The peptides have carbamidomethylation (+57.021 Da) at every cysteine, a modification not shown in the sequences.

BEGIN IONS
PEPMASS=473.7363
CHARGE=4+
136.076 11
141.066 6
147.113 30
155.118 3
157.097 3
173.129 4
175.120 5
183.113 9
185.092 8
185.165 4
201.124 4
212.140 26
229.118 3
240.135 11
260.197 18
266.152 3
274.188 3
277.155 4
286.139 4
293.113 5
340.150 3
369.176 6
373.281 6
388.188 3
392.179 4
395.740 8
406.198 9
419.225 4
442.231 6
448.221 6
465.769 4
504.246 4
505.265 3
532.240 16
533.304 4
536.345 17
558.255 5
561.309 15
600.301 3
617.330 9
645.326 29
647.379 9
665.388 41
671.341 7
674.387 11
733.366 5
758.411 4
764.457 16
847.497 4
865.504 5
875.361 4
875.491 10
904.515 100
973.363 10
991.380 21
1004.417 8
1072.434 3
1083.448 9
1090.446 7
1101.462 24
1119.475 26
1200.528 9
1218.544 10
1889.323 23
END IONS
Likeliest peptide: FKGDIIVPELHDASGQK with a calcium ion in place of two protons (+37.947 Da); the site is not settled
Match probability: 0.40
Matched peaks: 147.113 y1 | 419.225 y4 | 1119.475 y10 | 1218.544 y11 | 448.221 b4 | 561.309 b5 | 674.387 b6 | 1004.417 y9-H2O | 1101.462 y10-H2O | 1200.528 y11-H2O | 286.139 int. GDI

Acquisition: Sample species: Sordaria macrospora. Conditions of this sample: material: mycelium; medium: Sordaria Westergaard's medium with 50 nM biotin and 40 mg/L arginine; time: 4 days growth; treatment: biotin boost 10 µM, 30 min; extract: biotin affinity purification (Strep-Tactin). Protease for the digest: trypsin. Analysis was carried out on Q Exactive HF. The software merged each recognised isotope cluster into one peak at charge 1.